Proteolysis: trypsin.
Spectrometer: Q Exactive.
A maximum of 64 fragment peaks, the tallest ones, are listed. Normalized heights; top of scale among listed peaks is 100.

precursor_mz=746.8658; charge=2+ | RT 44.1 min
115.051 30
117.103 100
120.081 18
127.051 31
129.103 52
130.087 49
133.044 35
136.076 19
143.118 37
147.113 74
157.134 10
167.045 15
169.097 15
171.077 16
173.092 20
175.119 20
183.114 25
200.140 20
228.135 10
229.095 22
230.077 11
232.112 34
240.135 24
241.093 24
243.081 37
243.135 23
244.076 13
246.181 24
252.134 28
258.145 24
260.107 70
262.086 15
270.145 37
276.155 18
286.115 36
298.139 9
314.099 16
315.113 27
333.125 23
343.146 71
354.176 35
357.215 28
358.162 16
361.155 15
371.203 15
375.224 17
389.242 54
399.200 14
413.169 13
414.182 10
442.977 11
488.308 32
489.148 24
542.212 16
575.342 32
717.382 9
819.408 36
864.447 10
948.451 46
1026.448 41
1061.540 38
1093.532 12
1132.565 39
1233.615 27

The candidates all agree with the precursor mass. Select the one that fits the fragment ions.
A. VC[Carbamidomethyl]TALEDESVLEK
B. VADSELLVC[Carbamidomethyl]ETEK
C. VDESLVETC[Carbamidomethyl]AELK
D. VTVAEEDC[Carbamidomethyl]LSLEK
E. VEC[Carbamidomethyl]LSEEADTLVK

A = VC[Carbamidomethyl]TALEDESVLEK. b and y ion matches: 12 for A, 2 for B, 2 for C, 3 for D and 3 for E.

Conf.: confident
Annotated peaks: 147.113: y1 | 343.146: b3-18 | 260.107: b2 | 389.242: y3 | 129.103: y1-18 | 130.087: y1-17 | 948.451: y8 | 1132.565: y10 | 1061.540: y9 | 819.408: y7 | 133.044: Imm-C(cam) | 232.112: a2 | 575.342: y5 | 488.308: y4 | 315.113: internal-C[Carbamidomethyl]TA-18 | 1233.615: y11 | 258.145: y2-18 | 333.125: internal-C[Carbamidomethyl]TA | 276.155: y2 | 358.162: internal-LED | 361.155: b3 | 414.182: b4-18